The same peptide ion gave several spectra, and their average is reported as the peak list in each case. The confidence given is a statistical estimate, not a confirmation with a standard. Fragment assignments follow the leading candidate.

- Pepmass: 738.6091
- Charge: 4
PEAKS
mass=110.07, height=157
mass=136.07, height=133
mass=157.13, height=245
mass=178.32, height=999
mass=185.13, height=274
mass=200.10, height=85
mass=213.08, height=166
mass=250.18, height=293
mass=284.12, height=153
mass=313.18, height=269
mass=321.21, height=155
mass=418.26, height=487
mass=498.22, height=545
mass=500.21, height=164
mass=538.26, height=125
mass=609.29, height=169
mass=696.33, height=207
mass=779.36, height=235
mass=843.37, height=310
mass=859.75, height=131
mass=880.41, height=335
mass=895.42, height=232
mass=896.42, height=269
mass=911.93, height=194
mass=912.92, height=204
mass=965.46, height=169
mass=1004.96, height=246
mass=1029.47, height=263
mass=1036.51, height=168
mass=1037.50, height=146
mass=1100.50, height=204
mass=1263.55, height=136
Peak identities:
538.26 → y4
609.29 → y5 +A
696.33 → y6 +S
843.37 → y7 +M[Oxidation]
1029.47 → y9 +SV
1100.50 → y10 +A
1263.55 → y11 +Y
911.93 → y16^2
1004.96 → y17^2 +W
880.41 → y23^3
185.13 → b2 +LA
313.18 → b3 +Q
779.36 → y7-CH4SO
965.46 → y9-CH4SO
1036.51 → y10-CH4SO
157.13 → a2
200.10 → int AQ
213.08 → int PD
284.12 → int PDA
110.07 → imm H
136.07 → imm Y
1037.50 → y10-CH4SO iso1
Proposed peptide: LAQPDASFLWHLATHYASVM[Oxidation]SAEYAR [highly likely]
Modifications: oxidation on M20
Monoisotopic mass: 2950.4072 Da
Matched intensity: 56%
Cleavages seen: 11 of 25
Protein match: Probable ABC transporter periplasmic-binding protein SapA (sapA, Q47622)
Residues: 172-197
Protein's organism: Escherichia coli

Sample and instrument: The sample was sourced from Escherichia coli. Which fragmentation method? HCD.